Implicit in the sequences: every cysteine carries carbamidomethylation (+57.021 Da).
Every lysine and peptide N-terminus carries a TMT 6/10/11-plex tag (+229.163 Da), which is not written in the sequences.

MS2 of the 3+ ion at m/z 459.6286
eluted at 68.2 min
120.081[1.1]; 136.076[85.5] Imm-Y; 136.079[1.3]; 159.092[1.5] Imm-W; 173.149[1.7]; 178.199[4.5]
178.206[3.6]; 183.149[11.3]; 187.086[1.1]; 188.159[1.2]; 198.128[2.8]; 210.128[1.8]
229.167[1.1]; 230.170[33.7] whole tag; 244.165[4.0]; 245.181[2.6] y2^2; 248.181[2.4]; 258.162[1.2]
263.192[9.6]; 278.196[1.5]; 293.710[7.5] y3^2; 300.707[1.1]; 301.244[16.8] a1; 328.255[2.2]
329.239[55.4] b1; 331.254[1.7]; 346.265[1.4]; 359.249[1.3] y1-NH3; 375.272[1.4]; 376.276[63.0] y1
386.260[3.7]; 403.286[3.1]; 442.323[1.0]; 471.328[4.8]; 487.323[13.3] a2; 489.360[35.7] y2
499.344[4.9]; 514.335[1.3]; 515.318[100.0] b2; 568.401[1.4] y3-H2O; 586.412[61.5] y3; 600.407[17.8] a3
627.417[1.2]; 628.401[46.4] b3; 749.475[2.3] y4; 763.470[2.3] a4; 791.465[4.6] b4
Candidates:
- VWIYPIK (secure, 99%)
Modified residues: only the fixed ones; Chemical formula: C64[13C]8H111N11[15N]2O13; Precursor mass error: +0.5 ppm; Bond coverage: 6 of 6; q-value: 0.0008; Protein match: Mitochondrial amidoxime reducing component 2 (Mtarc2, Q922Q1); Position in protein: 60-66; Protein's organism: Mus musculus; Precursor neutral mass: 1375.864 Da

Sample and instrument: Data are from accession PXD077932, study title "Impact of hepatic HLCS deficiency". The sample analysed here came from Mus musculus. Sample conditions: run type: fraction series; material: liver; genotype: Hlcs floxed; time: 24 h fasted; tmt mix: eGFP-injected control and iCre-injected Hlcs liver knockout; fraction: 24. Peptides were produced with trypsin as the protease. Instrument used: Orbitrap Fusion Lumos. Fragmentation used: HCD.